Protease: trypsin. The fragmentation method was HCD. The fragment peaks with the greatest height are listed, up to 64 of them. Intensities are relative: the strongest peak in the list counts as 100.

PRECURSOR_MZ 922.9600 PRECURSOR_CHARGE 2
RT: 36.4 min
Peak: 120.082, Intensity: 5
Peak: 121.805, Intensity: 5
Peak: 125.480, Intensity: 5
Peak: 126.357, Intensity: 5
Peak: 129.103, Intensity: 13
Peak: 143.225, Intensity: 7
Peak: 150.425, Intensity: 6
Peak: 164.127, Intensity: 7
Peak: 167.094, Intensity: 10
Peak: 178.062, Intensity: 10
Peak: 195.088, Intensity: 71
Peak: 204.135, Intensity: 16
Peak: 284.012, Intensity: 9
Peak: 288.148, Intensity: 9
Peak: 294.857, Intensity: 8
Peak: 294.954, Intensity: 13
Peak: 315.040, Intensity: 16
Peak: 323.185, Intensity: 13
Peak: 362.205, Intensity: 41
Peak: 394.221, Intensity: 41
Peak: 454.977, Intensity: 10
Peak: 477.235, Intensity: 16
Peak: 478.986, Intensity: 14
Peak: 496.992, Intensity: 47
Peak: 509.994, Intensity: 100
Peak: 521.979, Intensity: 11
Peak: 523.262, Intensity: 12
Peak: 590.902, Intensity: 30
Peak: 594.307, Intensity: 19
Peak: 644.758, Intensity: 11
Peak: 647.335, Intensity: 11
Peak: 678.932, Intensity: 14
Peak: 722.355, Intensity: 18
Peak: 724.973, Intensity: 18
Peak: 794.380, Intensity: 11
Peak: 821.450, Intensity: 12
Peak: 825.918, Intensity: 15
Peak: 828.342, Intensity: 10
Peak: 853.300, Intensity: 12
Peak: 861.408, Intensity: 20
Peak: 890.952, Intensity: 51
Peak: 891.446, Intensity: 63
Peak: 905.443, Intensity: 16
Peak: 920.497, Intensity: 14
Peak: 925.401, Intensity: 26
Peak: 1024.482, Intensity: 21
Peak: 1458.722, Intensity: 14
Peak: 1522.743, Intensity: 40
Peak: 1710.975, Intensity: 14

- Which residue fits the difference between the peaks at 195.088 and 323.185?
  gap=128.097; residue=lysine (K); residue mass=128.095

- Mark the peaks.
  y2 +GK: 204.135
y4 +SA: 362.205
y5 +D: 477.235
y7 +GL: 647.335
y8 +M(ox): 794.380
y9 +M: 925.401
y10 +V: 1024.482
y15: 1522.743
y16^2 +K: 825.918
b2 +GH: 195.088
b3 +K: 323.185
b4 +A: 394.221
b5 +E: 523.262
b6 +A: 594.307
b7 +Q: 722.355
b9 +VV: 920.497
y1-H2O: 129.103
y15-CH4SO: 1458.722
a2: 167.094
precursor-CH4SO^2: 890.952
precursor-CH4SO^2 13C: 891.446

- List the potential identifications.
  GHKAEAQVVMM(ox)GLDSAGK
How sure: strong, 90%
Lower-ranked matches: GHKAEAQVVM(ox)MGLDSAGK [very weak, 10%]
These differ only in where the modification sits.

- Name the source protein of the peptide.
  ADP-ribosylation factor-like protein 11 (ARL11, Q969Q4), residues 8 to 25.

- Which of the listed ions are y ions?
  y2, y4, y5, y7, y8, y9, y10, y15 and y16.

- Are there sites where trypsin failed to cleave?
  1 missed, following K3.